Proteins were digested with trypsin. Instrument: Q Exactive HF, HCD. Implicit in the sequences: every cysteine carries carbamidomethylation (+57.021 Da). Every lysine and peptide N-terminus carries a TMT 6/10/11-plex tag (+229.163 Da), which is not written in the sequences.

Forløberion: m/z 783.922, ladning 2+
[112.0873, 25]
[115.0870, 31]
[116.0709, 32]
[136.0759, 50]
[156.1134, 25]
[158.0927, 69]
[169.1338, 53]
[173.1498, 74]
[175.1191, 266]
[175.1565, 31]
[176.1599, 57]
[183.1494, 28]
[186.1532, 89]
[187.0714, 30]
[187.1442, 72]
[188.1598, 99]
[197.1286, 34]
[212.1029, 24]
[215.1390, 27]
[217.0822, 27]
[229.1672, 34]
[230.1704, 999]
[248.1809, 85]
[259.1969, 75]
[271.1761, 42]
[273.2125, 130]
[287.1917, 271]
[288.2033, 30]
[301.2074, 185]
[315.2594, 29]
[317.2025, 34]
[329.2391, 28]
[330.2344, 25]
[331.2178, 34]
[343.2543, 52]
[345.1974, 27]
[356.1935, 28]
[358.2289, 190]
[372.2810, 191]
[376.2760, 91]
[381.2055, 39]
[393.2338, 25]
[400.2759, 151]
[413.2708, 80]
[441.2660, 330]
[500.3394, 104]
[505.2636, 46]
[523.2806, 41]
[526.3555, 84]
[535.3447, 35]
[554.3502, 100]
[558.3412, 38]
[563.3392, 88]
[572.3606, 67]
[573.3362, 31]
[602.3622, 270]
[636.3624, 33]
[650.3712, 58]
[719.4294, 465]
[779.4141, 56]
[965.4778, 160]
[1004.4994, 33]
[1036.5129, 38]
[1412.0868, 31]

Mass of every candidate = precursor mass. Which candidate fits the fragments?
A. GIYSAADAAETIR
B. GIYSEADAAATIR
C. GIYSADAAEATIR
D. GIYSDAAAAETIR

Result: B, GIYSEADAAATIR. The b and y ions that match come to 7 for A, 11 for B, 7 for C and 7 for D.

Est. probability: 99%
Peak identities: 175.1191 (y1); 288.2033 (y2); 602.3622 (y6); 1004.4994 (y10); 287.1917 (b1); 400.2759 (b2); 563.3392 (b3); 650.3712 (b4); 779.4141 (b5); 965.4778 (b7); 1036.5129 (b8); 158.0927 (y1-NH3); 271.1761 (y2-NH3); 259.1969 (a1); 372.2810 (a2); 535.3447 (a3); 112.0873 (immonium R-NH3); 136.0759 (immonium Y); 230.1704 (whole tag)